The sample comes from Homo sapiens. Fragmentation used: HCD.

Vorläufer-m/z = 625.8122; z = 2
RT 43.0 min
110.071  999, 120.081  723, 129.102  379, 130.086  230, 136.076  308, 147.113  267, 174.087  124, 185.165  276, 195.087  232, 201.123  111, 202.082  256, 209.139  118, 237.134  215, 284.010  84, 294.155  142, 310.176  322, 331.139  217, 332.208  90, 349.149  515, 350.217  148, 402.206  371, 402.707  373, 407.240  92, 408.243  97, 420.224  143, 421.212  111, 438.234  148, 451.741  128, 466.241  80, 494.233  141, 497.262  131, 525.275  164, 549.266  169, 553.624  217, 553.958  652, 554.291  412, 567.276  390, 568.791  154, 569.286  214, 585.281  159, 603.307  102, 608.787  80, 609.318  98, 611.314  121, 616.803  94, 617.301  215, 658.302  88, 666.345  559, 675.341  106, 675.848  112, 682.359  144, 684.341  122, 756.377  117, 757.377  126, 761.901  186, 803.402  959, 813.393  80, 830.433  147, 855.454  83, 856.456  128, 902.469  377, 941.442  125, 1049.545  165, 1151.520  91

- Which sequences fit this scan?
  NSFVHVEQYK (almost certain)

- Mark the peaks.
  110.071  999 imm H, 120.081  723 imm F, 129.102  379 y1-H2O, 130.086  230 y1-NH3, 136.076  308 imm Y, 147.113  267 y1, 174.087  124 a2, 185.165  276 n/a, 195.087  232 n/a, 201.123  111 n/a, 202.082  256 b2, 209.139  118 int VH-CO, 237.134  215 int VH, 284.010  84 n/a, 294.155  142 n/a, 310.176  322 y2, 331.139  217 b3-H2O, 332.208  90 n/a, 349.149  515 b3, 350.217  148 n/a, 402.206  371 y6++, 402.707  373 y6++ M+1, 407.240  92 n/a, 408.243  97 n/a, 420.224  143 y3-H2O, 421.212  111 y3-NH3, 438.234  148 y3, 451.741  128 y7++, 466.241  80 n/a, 494.233  141 int HVEQ, 497.262  131 n/a, 525.275  164 y8++, 549.266  169 y4-H2O, 553.624  217 n/a, 553.958  652 n/a, 554.291  412 n/a, 567.276  390 y4, 568.791  154 y9++, 569.286  214 n/a, 585.281  159 b5, 603.307  102 n/a, 608.787  80 n/a, 609.318  98 n/a, 611.314  121 n/a, 616.803  94 precursor-H2O++, 617.301  215 precursor-NH3++, 658.302  88 n/a, 666.345  559 y5, 675.341  106 n/a, 675.848  112 n/a, 682.359  144 n/a, 684.341  122 b6, 756.377  117 n/a, 757.377  126 n/a, 761.901  186 n/a, 803.402  959 y6, 813.393  80 b7, 830.433  147 n/a, 855.454  83 n/a, 856.456  128 n/a, 902.469  377 y7, 941.442  125 b8, 1049.545  165 y8, 1151.520  91 n/a

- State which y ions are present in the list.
  y1, y2, y3, y4, y5, y6, y7, y8 and y9.

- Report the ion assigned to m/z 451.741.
  At m/z 451.741 the ion is y7++, which denotes the last 7 residues (VHVEQYK), charge 2+.